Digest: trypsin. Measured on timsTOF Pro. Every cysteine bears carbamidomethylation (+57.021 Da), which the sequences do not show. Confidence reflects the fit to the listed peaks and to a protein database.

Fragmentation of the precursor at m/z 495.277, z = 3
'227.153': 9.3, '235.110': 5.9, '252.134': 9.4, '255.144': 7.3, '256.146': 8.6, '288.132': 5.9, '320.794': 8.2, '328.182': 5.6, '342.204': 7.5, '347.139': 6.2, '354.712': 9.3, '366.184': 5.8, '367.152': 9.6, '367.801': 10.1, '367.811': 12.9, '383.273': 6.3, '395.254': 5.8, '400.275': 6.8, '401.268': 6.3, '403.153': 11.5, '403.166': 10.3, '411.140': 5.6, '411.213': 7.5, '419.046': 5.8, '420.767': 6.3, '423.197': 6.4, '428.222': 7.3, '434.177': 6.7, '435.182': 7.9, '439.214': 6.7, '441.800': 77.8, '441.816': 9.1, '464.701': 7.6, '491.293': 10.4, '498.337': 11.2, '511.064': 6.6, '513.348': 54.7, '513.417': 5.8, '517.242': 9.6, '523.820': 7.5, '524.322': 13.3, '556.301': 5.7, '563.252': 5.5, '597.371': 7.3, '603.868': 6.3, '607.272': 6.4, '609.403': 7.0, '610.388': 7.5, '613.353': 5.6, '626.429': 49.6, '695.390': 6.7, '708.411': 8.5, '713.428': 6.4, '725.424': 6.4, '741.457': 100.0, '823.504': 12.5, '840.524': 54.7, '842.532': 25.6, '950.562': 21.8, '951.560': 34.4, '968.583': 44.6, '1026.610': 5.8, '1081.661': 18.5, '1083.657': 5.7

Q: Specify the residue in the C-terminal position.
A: K = lysine.

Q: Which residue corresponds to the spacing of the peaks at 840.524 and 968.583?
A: Observed difference: 128.059. Matching residue: glutamine (Q). Residue mass: 128.059.

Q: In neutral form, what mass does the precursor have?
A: It is 1482.809 Da, since (m/z − 1.00728) × 3 gives that value.

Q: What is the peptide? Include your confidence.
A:
1) SEWLQVDLLRPK: secure

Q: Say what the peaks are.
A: [(741.457, "y6"), (513.348, "y4"), (840.524, "y7"), (626.429, "y5"), (968.583, "y8"), (951.560, "y8-NH3"), (950.562, "y8-H2O"), (1081.661, "y9"), (823.504, "y7-NH3"), (403.153, "b3"), (609.403, "y5-NH3"), (383.273, "LLR internal"), (420.767, "y7²⁺"), (328.182, "VDL internal")]